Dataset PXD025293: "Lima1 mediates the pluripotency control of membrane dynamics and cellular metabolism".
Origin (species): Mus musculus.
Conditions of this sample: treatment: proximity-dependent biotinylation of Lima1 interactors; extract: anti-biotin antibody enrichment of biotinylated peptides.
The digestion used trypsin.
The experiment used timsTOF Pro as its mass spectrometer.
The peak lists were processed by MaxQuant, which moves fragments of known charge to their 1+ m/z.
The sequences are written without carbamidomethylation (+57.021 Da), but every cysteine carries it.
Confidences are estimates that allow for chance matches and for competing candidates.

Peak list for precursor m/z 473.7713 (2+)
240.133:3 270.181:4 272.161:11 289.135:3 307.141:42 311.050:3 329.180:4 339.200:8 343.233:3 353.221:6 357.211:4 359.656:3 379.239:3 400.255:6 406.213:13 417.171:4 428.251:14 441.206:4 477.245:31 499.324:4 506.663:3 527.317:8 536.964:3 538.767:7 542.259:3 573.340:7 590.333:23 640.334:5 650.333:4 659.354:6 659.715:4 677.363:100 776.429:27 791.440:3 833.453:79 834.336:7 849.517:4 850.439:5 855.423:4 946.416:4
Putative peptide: LGVSLAVCK
Confidence: 99%
Also possible: none
Elemental formula: C41H75N11O12S
Error: -3.9 ppm
Share of listed intensity explained: 72%
Backbone bonds with an ion: 7 of 8
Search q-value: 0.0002
Ions assigned: 307.141 = y2 +CK, 406.213 = y3 +V, 477.245 = y4 +A, 590.333 = y5 +L, 677.363 = y6 +S, 776.429 = y7 +V, 833.453 = y8 +G, 270.181 = b3 +LGV, 357.211 = b4 +S, 659.354 = y6-H2O, 339.200 = b4-H2O, 272.161 = internal SLA